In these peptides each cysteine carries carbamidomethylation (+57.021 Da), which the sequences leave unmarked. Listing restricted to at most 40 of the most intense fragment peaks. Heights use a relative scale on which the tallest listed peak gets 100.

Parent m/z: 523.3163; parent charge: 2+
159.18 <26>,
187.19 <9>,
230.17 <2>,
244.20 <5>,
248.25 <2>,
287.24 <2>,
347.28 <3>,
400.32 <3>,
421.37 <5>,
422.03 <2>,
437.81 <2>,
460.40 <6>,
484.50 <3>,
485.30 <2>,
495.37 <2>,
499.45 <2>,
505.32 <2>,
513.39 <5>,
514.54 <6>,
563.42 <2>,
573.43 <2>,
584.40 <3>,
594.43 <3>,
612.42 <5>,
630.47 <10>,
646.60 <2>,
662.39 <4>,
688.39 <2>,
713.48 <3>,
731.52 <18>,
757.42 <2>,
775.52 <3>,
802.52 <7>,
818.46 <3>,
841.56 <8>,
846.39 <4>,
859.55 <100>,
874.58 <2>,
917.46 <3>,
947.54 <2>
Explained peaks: y2 (248.25); y3 (347.28); y4 (460.40); y5 (573.43); y6 (630.47); y7 (731.52); y8 (802.52); y9 (859.55); b2 (187.19); b3 (244.20); y2-H2O (230.17); y6-H2O (612.42); y7-H2O (713.48); y9-H2O (841.56); a2 (159.18); parent-H2O 2+ (514.54)
Peptide candidates:
  SVGATGILVTK: secure, 99%
Modified residues: none
Molecular formula: C46H84N12O15
Mass error: +0.1 ppm
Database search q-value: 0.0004
Order not fixed by the main ion series: S1-V2, T10-K11

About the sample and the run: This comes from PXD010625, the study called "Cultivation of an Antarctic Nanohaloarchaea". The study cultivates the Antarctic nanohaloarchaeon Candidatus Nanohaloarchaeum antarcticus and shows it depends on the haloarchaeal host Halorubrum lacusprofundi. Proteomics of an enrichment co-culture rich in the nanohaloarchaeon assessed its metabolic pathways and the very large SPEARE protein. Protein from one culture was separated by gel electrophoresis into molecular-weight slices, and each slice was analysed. Recorded for this sample: run type: fraction series; organism: Candidatus Nanohaloarchaeum antarcticus with Halorubrum lacusprofundi (enrichment co-culture); material: cells (whole cell protein extract); extract: SDS-PAGE gel slice, in-gel trypsin digest; fraction: gel slice below 52 kDa. Proteins were subjected to digestion with trypsin. Spectrometer: Orbitrap Fusion Lumos. Fragment tolerance: 0.5 m/z.